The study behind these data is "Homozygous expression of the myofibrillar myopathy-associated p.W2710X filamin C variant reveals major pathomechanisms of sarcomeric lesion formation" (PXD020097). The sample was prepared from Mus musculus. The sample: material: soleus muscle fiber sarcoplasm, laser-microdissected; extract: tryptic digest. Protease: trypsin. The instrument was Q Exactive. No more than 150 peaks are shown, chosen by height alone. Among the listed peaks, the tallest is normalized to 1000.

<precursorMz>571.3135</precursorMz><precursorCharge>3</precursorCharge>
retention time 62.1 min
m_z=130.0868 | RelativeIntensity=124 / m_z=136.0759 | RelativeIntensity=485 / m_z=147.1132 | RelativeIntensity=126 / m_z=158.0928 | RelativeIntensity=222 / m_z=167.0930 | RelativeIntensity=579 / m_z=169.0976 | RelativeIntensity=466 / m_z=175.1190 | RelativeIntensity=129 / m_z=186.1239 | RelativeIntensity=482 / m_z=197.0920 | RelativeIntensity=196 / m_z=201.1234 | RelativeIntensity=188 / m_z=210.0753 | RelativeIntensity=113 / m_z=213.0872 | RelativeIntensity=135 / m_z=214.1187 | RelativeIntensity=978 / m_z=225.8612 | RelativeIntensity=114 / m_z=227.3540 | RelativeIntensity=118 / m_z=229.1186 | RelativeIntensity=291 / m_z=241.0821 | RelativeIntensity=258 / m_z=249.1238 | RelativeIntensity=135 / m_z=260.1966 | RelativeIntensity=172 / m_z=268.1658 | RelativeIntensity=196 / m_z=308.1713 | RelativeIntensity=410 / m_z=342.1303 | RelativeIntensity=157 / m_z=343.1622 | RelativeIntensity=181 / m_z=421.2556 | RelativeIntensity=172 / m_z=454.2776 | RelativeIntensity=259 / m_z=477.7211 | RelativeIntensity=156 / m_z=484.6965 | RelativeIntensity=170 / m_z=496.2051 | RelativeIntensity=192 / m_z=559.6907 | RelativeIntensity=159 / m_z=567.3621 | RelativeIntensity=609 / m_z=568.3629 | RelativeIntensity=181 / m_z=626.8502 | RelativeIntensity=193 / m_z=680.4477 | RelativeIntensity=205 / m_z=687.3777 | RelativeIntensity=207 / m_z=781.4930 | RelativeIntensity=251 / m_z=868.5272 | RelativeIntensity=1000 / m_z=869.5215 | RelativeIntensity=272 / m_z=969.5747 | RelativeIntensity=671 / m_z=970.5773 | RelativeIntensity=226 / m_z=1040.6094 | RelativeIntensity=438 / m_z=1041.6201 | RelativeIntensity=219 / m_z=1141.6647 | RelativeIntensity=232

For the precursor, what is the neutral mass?
1710.919 Da, calculated as (m/z − 1.00728) × 3.

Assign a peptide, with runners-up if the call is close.
VNVEETATSTILH(cam)IK
P(correct): 90%
Close rivals: nothing close

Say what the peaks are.
130.0868 [y(1)-NH3], 147.1132 [y(1)], 186.1239 [a(2)], 197.0920 [b(2)-NH3], 201.1234 [int VE-CO], 214.1187 [b(2)], 229.1186 [int VE], 260.1966 [y(2)], 308.1713 [int LH(cam)], 343.1622 [int NVE], 421.2556 [int ILH(cam)], 454.2776 [y(3)], 567.3621 [y(4)], 568.3629 [y(4) 13C], 626.8502 [y(11)-H2O²⁺], 680.4477 [y(5)], 781.4930 [y(6)], 868.5272 [y(7)], 969.5747 [y(8)], 970.5773 [y(8) 13C], 1040.6094 [y(9)], 1041.6201 [y(9) 13C], 1141.6647 [y(10)]

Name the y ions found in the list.
y1, y2, y3, y4, y5, y6, y7, y8, y9 and y10.